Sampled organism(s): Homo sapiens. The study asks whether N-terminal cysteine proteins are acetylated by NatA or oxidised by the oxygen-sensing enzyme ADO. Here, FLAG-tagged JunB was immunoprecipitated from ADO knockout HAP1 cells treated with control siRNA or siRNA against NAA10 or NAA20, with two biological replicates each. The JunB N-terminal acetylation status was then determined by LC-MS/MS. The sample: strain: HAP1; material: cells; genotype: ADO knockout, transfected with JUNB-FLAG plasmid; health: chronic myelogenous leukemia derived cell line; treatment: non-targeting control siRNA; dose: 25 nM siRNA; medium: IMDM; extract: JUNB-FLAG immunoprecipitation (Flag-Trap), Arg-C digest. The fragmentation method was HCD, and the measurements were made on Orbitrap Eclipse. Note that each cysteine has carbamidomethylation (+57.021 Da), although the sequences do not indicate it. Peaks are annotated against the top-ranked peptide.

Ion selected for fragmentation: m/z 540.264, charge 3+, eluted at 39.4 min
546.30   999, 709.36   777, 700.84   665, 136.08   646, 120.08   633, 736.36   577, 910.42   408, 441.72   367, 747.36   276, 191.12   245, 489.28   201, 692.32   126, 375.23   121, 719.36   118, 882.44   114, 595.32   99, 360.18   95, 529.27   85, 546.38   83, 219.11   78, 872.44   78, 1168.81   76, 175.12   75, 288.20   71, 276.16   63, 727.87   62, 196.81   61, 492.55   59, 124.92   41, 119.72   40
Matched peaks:
y1 +R 175.12
y2 +T 276.16
y3 +V 375.23
y4 +N 489.28
y5 +G 546.30
y6 +Y 709.36
y7 +Y 872.44
y11++ 700.84
y12++ +A 736.36
b2 +FA 219.11
b6 747.36
b7 +Y 910.42
y5-NH3 529.27
y11-NH3++ 692.32
a2 191.12
a6 719.36
immonium F 120.08
immonium Y 136.08
Interpretation: FAGREWYYGNVTR - near certain
Modifications: none | Chemical formula: C75H103N21O20 | Calculated monoisotopic mass: 1617.7688 Da | Explained intensity: 84% | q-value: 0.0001 | From protein: Cytoplasmic protein NCK2 (NCK2, O43639) | Species: Homo sapiens | Measured neutral mass: 1617.770 Da | Order not shown by the fragments: G3-W6